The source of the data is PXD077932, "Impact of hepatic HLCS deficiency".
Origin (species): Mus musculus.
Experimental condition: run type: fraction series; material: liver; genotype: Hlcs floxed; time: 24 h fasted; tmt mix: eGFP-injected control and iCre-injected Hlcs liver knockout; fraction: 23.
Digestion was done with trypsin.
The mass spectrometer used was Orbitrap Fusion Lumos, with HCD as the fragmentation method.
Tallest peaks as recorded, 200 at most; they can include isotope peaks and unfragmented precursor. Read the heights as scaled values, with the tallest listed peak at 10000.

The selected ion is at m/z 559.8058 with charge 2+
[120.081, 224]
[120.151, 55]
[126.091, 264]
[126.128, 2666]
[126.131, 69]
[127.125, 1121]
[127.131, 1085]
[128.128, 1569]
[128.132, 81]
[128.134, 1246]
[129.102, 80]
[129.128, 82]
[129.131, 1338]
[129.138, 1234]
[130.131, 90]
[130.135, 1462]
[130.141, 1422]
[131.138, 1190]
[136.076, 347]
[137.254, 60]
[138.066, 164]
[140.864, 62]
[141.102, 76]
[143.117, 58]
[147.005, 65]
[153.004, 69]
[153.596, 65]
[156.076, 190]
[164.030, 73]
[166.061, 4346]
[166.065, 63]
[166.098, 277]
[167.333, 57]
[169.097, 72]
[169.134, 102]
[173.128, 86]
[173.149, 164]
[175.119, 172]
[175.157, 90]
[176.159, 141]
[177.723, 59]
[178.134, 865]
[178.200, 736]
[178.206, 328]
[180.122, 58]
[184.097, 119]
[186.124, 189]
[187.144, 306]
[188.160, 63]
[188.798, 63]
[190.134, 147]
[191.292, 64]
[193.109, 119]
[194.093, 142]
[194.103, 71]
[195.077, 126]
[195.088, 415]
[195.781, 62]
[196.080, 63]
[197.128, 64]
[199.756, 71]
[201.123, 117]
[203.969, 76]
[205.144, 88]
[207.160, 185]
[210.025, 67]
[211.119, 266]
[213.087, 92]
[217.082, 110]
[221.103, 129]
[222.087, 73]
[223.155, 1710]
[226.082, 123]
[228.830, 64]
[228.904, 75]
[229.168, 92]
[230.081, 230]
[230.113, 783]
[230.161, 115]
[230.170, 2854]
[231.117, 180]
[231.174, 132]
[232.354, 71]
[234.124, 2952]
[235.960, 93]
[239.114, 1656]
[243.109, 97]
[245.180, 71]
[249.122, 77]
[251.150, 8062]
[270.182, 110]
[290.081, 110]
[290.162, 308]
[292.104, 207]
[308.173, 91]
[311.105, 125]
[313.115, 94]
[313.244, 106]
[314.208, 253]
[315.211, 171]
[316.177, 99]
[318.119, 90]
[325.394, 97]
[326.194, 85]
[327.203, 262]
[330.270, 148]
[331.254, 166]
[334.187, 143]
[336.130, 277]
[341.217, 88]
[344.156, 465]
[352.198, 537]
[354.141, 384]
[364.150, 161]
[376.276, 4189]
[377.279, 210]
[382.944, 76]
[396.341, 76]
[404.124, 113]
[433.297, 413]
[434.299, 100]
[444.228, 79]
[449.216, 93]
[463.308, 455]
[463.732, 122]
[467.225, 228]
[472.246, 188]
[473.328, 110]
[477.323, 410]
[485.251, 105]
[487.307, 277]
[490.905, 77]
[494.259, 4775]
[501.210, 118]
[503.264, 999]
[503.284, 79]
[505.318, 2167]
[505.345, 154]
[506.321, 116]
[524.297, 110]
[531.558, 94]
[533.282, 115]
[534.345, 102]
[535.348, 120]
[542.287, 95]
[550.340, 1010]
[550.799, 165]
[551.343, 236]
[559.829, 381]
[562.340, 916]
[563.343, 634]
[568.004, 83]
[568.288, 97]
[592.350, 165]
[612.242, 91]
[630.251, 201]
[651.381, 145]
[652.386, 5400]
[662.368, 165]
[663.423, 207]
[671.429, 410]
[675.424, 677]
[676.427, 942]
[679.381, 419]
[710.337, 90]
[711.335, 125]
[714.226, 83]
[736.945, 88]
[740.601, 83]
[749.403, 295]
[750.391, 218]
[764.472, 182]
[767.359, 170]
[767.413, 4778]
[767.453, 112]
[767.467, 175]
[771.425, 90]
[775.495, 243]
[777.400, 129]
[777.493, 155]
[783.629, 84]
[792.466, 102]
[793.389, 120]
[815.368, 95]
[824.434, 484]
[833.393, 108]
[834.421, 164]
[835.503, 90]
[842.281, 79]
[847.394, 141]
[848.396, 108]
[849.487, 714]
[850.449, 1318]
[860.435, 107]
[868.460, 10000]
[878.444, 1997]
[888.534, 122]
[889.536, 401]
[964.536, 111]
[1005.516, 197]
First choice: IHTDFEK(tmt)
P(correct): 99%
Lower-ranked matches: none close
Modifications: a TMT 6/10/11-plex tag on K7
Formula: C48[13C]4H80N11[15N]O15
Cleavages seen: 6 of 6
Precursor neutral mass: 1117.597 Da
Fragment assignments:
  868.46 y5
  251.15 b2
  652.39 y3
  767.41 y4
  494.26 y6-H2O 2+
  376.28 y1
  230.17 whole tag
  126.13 tag reporter
  505.32 y2
  223.16 a2
  239.11 HT internal
  128.13 tag reporter
  130.14 tag reporter
  130.14 tag reporter
  129.13 tag reporter
  850.45 y5-H2O
  128.13 tag reporter
  129.14 tag reporter
  131.14 tag reporter
  127.13 tag reporter
  127.13 tag reporter
  503.26 y6 2+
  352.20 b3
  354.14 HTD internal
  749.40 y4-H2O
  336.13 HTD-H2O internal
  487.31 y2-H2O
  211.12 HT-CO internal
  467.23 b4
  120.08 immonium F
  750.39 y4-NH3
  377.28 y1 iso1
  1005.52 y6
  550.80 prec-H2O 2+
  364.15 TDF internal
  334.19 b3-H2O
  231.17 whole tag iso1
  221.10 HT-H2O internal
  501.21 HTDF internal
  506.32 y2 iso1
  217.08 TD internal
  449.22 b4-H2O
  130.13 tag reporter
  129.13 tag reporter
  128.13 tag reporter
  126.13 tag reporter